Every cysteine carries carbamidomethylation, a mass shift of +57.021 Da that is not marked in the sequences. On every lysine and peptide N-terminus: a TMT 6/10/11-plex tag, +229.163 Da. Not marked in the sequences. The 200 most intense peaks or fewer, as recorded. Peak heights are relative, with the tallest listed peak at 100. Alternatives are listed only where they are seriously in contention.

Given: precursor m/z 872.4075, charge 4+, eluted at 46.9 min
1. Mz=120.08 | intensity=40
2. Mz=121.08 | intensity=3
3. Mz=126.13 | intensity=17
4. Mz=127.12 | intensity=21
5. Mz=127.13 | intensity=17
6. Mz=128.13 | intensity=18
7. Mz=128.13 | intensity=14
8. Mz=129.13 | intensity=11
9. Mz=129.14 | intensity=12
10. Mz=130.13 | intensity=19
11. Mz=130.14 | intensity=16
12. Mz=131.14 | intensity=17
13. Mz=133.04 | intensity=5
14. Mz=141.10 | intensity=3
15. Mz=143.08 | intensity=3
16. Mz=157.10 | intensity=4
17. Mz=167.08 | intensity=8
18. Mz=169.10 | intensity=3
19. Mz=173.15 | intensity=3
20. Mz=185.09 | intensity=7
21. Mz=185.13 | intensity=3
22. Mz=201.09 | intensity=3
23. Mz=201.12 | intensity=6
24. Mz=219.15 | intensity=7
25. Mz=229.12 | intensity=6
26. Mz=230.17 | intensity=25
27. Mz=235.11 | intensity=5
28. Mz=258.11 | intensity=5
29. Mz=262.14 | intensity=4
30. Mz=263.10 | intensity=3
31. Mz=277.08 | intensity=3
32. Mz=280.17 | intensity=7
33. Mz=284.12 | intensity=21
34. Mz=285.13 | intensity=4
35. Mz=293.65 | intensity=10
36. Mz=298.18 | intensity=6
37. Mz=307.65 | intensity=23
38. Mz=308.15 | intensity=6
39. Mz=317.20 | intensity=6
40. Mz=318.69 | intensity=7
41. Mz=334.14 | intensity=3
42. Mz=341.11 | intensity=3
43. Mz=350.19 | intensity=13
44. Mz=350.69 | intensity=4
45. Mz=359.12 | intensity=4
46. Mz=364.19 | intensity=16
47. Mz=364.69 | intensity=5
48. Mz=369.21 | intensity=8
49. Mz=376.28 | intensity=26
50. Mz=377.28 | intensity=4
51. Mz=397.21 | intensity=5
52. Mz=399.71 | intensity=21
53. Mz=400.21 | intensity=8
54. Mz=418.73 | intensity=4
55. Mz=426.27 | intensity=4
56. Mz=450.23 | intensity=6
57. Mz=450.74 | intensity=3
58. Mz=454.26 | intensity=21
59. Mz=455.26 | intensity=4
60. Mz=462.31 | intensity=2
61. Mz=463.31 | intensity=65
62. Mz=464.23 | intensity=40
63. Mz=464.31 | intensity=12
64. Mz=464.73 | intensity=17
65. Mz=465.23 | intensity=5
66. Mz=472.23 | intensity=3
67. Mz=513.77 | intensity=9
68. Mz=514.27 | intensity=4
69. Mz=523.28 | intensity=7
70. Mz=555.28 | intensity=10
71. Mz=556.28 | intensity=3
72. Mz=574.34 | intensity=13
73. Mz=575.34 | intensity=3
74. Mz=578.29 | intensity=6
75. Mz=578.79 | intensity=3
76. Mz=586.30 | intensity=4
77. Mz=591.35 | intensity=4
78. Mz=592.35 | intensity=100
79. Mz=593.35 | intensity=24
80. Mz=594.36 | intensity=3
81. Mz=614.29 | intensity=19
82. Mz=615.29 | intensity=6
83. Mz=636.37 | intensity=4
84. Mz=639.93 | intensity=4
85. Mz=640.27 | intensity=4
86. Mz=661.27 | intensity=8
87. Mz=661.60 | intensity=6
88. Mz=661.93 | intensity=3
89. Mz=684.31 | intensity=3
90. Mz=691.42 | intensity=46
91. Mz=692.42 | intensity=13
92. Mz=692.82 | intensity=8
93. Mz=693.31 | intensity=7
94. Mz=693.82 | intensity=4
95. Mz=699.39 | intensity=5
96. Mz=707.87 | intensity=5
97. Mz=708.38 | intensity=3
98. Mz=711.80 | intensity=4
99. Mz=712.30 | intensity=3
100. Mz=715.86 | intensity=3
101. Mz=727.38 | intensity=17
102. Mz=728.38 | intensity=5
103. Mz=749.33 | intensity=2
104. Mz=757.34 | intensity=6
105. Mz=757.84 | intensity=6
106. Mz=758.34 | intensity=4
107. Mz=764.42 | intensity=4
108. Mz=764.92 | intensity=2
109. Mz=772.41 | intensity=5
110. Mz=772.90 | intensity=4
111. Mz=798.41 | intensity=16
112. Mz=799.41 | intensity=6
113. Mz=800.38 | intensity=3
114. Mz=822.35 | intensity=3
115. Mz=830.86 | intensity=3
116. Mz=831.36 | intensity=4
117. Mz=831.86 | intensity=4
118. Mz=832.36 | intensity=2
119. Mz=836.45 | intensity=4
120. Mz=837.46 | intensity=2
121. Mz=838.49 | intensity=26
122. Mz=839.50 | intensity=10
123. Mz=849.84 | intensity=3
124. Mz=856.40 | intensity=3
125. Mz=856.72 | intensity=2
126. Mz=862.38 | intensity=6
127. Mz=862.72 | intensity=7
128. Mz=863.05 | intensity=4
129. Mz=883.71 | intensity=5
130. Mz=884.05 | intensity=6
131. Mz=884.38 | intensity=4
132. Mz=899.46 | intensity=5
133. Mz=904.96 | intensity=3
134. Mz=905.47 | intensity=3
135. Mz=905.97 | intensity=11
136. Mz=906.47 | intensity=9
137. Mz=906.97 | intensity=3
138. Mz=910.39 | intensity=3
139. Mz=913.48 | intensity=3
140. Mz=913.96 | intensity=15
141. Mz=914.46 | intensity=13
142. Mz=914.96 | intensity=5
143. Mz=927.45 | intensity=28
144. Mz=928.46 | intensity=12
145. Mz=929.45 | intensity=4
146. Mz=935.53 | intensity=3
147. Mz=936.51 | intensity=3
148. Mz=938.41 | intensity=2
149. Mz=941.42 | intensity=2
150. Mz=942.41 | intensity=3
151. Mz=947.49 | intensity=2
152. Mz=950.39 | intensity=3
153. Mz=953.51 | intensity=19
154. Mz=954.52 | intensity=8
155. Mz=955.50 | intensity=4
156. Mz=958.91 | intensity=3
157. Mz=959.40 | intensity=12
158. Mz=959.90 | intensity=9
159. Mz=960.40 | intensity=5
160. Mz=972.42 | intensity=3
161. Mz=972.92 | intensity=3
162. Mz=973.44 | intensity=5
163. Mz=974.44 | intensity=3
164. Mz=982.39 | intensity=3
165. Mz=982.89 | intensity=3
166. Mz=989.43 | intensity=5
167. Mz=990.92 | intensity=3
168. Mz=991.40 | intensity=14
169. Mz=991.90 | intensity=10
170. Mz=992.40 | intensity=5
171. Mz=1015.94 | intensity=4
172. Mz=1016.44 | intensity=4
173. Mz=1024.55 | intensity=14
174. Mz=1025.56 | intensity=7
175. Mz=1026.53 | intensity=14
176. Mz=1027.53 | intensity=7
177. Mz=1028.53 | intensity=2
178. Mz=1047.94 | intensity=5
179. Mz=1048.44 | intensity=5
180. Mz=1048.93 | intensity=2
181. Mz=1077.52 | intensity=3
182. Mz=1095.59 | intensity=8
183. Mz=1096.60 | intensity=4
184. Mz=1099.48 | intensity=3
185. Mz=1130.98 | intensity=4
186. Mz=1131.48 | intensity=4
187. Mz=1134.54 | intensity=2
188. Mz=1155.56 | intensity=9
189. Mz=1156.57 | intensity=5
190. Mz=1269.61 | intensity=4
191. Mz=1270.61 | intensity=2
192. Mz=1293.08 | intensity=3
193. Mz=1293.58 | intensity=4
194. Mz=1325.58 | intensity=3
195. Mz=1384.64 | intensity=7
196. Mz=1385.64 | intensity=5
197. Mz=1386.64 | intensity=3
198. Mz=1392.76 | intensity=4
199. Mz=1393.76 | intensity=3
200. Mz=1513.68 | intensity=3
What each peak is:
| m/z | ion |
|---|---|
| 376.28 | y1 +K |
| 463.31 | y2 +S |
| 592.35 | y3 +E |
| 691.42 | y4 +V |
| 838.49 | y5 +F |
| 953.51 | y6 +D |
| 1024.55 | y7 +A |
| 1095.59 | y8 +A |
| 1392.76 | y11 +PSL |
| 913.96 | y15 2+ |
| 317.20 | b1 +S |
| 454.26 | b2 +H |
| 614.29 | b3 +C |
| 307.65 | b3 2+ |
| 727.38 | b4 +I |
| 364.19 | b4 2+ |
| 798.41 | b5 +A |
| 399.71 | b5 2+ |
| 927.45 | b6 +E |
| 464.23 | b6 2+ |
| 1026.53 | b7 +V |
| 513.77 | b7 2+ |
| 1155.56 | b8 +E |
| 578.29 | b8 2+ |
| 1269.61 | b9 +N |
| 1384.64 | b10 +D |
| 692.82 | b10 2+ |
| 1513.68 | b11 +E |
| 757.34 | b11 2+ |
| 830.86 | b12 2+ +M[+15.9949] |
| 991.40 | b15 2+ +PAD[+37.9469] |
| 1047.94 | b16 2+ +L |
| 574.34 | y3-H2O |
| 904.96 | y15-H2O 2+ |
| 684.31 | b10-NH3 2+ |
| 822.35 | b12-NH3 2+ |
| 982.39 | b15-H2O 2+ |
| 1130.98 | b18-H2O 2+ |
| 426.27 | a2 |
| 586.30 | a3 |
| 899.46 | a6 |
| 141.10 | int. PA-CO |
| 143.08 | int. AA |
| 157.10 | int. PS-CO |
| 167.08 | int. PS-H2O |
| 169.10 | int. PA |
| 185.09 | int. PS |
| 185.13 | int. IA |
| 201.09 | int. AE |
| 201.12 | int. SL |
| 229.12 | int. EV |
| 235.11 | int. DF-CO |
| 258.11 | int. AAD |
| 263.10 | int. DF |
| 277.08 | int. EM[+15.9949] |
| 280.17 | int. LPS-H2O |
| 298.18 | int. LPS |
| 334.14 | int. ADF |
| 341.11 | int. END-H2O |
| 359.12 | int. END |
| 369.21 | int. PSLA |
| 555.28 | int. PSLAAD |
| 120.08 | imm(F) |
| 133.04 | imm(C(cam)) |
| 230.17 | tag ion |
| 126.13 | reporter |
| 127.12 | reporter |
| 127.13 | reporter |
| 128.13 | reporter |
| 128.13 | reporter |
| 129.13 | reporter |
| 129.14 | reporter |
| 130.13 | reporter |
| 130.14 | reporter |
| 131.14 | reporter |
| 121.08 | imm(F) isotope |
| 308.15 | b3 2+ isotope |
| 364.69 | b4 2+ isotope |
| 377.28 | y1 isotope |
| 400.21 | b5 2+ isotope |
| 455.26 | b2 isotope |
| 464.31 | y2 isotope |
| 464.73 | b6 2+ isotope |
| 465.23 | b6 2+ 2nd isotope |
| 514.27 | b7 2+ isotope |
| 556.28 | int. PSLAAD isotope |
| 575.34 | y3-H2O isotope |
| 578.79 | b8 2+ isotope |
| 593.35 | y3 isotope |
| 594.36 | y3 2nd isotope |
| 615.29 | b3 isotope |
| 692.42 | y4 isotope |
| 728.38 | b4 isotope |
| 757.84 | b11 2+ isotope |
| 758.34 | b11 2+ 2nd isotope |
| 799.41 | b5 isotope |
| 831.36 | b12 2+ isotope |
| 831.86 | b12 2+ 2nd isotope |
| 832.36 | b12 2+ 3rd isotope |
| 905.47 | y15-H2O 2+ isotope |
| 914.46 | y15 2+ isotope |
| 914.96 | y15 2+ 2nd isotope |
| 928.46 | b6 isotope |
| 929.45 | b6 2nd isotope |
| 954.52 | y6 isotope |
| 982.89 | b15-H2O 2+ isotope |
| 991.90 | b15 2+ isotope |
| 992.40 | b15 2+ 2nd isotope |
| 1025.56 | y7 isotope |
| 1027.53 | b7 isotope |
| 1028.53 | b7 2nd isotope |
| 1048.44 | b16 2+ isotope |
| 1048.93 | b16 2+ 2nd isotope |
| 1131.48 | b18-H2O 2+ isotope |
| 1156.57 | b8 isotope |
| 1270.61 | b9 isotope |
| 1385.64 | b10 isotope |
| 1386.64 | b10 2nd isotope |
| 1393.76 | y11 isotope |
Interpretation: SHCIAEVENDEM[+15.9949]PADLPSLAADFVESK with a calcium ion in place of two protons (+37.947 Da) (unlocalised), probability 85% or something unlisted, probability 15%
Source protein: Albumin (ALB, P02768)

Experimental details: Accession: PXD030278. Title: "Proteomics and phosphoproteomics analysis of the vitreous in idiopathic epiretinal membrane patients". The biological material was derived from Homo sapiens. Recorded for this sample: material: vitreous humor. For digestion, trypsin was used. Fragmentation was carried out by HCD, with Orbitrap Exploris 480 as the instrument.